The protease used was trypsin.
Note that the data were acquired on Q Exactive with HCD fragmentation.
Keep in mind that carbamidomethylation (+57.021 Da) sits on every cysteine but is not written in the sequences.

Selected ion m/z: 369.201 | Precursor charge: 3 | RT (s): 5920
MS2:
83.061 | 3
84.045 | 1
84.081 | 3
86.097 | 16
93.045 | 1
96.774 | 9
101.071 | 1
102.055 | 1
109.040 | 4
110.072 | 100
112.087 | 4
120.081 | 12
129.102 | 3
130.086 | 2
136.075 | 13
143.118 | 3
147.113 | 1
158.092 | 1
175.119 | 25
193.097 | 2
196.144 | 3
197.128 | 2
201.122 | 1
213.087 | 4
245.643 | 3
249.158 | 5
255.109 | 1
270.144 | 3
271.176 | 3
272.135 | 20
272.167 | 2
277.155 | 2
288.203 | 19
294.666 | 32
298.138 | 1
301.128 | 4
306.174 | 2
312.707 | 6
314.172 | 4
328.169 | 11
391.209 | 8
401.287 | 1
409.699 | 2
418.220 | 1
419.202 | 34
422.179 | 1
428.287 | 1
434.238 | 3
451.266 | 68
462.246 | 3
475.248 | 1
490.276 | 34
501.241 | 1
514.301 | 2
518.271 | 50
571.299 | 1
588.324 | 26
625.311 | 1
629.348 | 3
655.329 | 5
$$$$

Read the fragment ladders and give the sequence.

The precursor's neutral mass is 1104.581 Da, given m/z 369.201 and charge 3+.

The y-ion series, read from the C-terminus, with a start of 19.018 (water plus a proton):
y1 175.119: +156.101 = R
y2 288.203: +113.084 = L/I
y3 451.266: +163.063 = Y
y4 588.324: +137.058 = H
Gap between the last y ion and the whole peptide (MH+): 517.26 = an unassigned stretch

b series, N-terminal end first, starting from the mass of a proton (1.007):
b2 272.135: +271.128 = tentatively D + R, order unknown
b3 419.202: +147.067 = F
b4 518.271: +99.069 = V
b5 655.329: +137.058 = H
Last b ion to whole peptide (MH+, less water): 432.25 = an unassigned stretch

So far the sequence reads <271.128>FVHYLR, with masses in place of the unread parts. L = Leu or Ile.

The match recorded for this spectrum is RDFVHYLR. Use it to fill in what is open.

271.128 = RD (calculated 271.128)
The whole peptide comes to 1104.583 Da, against 1104.581 measured.

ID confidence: confident
Annotated peaks: 110.072 -> imm H, 451.266 -> y3, 518.271 -> b4, 490.276 -> a4, 419.202 -> b3, 294.666 -> y4++, 588.324 -> y4, 175.119 -> y1, 272.135 -> b2, 288.203 -> y2, 86.097 -> imm L/I, 136.075 -> imm Y, 120.081 -> imm F, 328.169 -> b5++, 391.209 -> a3, 249.158 -> int YL-CO, 655.329 -> b5, 301.128 -> int HY, 112.087 -> imm R-NH3, 434.238 -> y3-NH3, 271.176 -> y2-NH3, 409.699 -> b6++, 277.155 -> int YL, 158.092 -> y1-NH3, 255.109 -> b2-NH3, 475.248 -> y7++, 501.241 -> b4-NH3, 571.299 -> y4-NH3